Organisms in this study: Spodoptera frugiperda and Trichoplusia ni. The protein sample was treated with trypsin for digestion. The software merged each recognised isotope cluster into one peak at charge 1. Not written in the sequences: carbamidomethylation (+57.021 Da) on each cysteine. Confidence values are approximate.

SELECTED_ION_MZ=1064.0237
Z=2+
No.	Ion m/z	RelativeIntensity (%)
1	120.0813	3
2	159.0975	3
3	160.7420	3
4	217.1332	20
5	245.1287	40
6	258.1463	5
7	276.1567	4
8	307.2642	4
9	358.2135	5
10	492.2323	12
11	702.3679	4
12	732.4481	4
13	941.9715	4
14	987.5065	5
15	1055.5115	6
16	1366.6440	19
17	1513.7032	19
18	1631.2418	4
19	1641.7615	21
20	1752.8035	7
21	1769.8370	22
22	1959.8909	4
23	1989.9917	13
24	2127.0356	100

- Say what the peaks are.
  - immonium F, 120.0813
- a2, 217.1332
- b2, 245.1287
- y2-H2O, 258.1463
- y2, 276.1567
- b3, 358.2135
- y4, 492.2323
- y6, 702.3679
- y16++, 941.9715
- y8, 987.5065
- prec-NH3++, 1055.5115
- y11, 1366.6440
- y12, 1513.7032
- y14, 1641.7615
- y15-NH3, 1752.8035
- y15, 1769.8370
- prec, 2127.0356

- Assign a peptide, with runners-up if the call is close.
  1. PFIQGAFSYEREPISEEK, near certain

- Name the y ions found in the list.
  y2, y4, y6, y8, y11, y12, y14, y15 and y16.